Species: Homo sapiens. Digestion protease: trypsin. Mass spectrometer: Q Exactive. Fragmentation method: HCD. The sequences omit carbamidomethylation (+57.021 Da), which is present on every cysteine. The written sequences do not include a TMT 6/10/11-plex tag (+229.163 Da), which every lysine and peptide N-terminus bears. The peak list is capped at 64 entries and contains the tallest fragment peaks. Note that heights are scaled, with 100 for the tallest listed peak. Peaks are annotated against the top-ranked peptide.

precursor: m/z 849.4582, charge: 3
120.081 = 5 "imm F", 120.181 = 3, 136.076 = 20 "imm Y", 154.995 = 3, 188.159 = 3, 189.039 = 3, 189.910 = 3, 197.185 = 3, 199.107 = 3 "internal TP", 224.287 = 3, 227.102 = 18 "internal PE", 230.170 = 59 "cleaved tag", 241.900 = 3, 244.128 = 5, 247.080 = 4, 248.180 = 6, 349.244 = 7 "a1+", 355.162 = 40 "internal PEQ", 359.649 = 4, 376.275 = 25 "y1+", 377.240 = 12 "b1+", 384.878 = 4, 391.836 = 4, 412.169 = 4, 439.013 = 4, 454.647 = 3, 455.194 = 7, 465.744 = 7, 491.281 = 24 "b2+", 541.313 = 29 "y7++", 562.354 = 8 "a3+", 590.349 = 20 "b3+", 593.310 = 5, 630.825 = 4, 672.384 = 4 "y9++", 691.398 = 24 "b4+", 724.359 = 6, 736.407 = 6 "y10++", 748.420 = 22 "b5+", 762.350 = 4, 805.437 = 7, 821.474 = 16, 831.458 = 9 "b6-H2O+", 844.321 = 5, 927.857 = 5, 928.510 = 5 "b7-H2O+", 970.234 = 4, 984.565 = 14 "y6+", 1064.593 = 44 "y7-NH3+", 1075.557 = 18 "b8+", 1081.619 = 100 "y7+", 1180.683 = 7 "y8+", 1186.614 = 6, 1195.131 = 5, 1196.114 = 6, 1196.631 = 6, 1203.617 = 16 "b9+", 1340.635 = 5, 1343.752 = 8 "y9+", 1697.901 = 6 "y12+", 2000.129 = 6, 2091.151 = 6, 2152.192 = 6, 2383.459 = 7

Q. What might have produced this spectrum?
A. FNVTGTPEQYVPYSTTRK, 0.99